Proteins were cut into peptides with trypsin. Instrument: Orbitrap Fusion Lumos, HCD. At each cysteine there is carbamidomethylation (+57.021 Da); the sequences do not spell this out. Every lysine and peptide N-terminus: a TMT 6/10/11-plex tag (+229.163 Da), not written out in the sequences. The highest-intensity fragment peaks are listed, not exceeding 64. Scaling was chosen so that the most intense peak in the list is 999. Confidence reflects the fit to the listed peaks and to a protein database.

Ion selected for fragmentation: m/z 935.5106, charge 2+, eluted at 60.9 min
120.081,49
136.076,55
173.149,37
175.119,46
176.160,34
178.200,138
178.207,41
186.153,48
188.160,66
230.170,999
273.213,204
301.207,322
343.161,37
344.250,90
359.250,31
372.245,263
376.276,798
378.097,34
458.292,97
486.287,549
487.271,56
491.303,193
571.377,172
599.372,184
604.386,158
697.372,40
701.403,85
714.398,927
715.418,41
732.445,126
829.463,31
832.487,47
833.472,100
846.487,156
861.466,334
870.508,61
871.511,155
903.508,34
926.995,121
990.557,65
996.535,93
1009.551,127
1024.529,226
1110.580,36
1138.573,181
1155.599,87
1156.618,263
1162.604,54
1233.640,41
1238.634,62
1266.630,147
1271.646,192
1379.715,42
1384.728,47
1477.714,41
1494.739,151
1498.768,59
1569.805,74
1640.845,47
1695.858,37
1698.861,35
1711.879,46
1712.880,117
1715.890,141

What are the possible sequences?
- AANIDFYNQLDK (99%)

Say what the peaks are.
- 120.081: imm F
- 136.076: imm Y
- 230.170: cleaved tag
- 273.213: a1
- 301.207: b1
- 343.161: NID internal
- 344.250: a2
- 359.250: y1-NH3
- 372.245: b2
- 376.276: y1
- 458.292: a3
- 486.287: b3
- 491.303: y2
- 571.377: a4
- 599.372: b4
- 604.386: y3
- 697.372: b5-NH3
- 714.398: b5
- 715.418: y4-NH3
- 732.445: y4
- 829.463: y5-NH3
- 833.472: a6
- 846.487: y5
- 861.466: b6
- 926.995: precursor-NH3^2
- 996.535: a7
- 1009.551: y6
- 1024.529: b7
- 1110.580: a8
- 1138.573: b8
- 1156.618: y7
- 1238.634: a9
- 1266.630: b9
- 1271.646: y8
- 1379.715: b10
- 1384.728: y9
- 1477.714: b11-NH3
- 1494.739: b11
- 1498.768: y10
- 1569.805: y11